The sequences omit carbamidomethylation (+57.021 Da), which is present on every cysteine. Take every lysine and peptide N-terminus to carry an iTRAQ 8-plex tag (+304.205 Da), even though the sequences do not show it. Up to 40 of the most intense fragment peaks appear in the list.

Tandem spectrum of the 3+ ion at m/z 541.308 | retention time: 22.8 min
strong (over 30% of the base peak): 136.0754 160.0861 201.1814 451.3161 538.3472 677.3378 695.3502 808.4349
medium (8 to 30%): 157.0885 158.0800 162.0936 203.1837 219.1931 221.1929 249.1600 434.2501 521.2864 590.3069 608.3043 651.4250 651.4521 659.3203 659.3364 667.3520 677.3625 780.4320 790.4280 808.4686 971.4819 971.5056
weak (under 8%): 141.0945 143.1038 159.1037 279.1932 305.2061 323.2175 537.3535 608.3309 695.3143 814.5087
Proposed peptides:
1. ESSSIYISK (99%)
Theoretical neutral mass: 1620.9184 Da
Intensity explained: 53%
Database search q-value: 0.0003
Species: Mus musculus
Observed mass: 1620.902 Da
Stretches of unproven order: none
Peaks accounted for: 136.08 is immonium Y, 434.25 is b1, 451.32 is y1, 521.29 is b2, 538.35 is y2, 590.31 is b3-H2O, 608.33 is b3, 651.43 is y3, 667.35 is a4, 677.34 is b4-H2O, 695.35 is b4, 790.43 is b5-H2O, 808.43 is b5, 814.51 is y4, 971.51 is b6

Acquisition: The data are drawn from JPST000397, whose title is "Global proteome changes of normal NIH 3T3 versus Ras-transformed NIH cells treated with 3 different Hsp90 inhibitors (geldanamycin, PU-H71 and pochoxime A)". The material is from Mus musculus. Recorded for this sample: material: cultured fibroblast cells; time: 24 h treatment; medium: DMEM with 10% fetal bovine serum; mixed in run: normal NIH-3T3 and Ras-transformed NIH-3T3 cells treated with vehicle (DMSO), geldanamycin, PU-H71 or pochoxime A. Digestion was done with trypsin. Mass spectrometer used: TripleTOF 5600.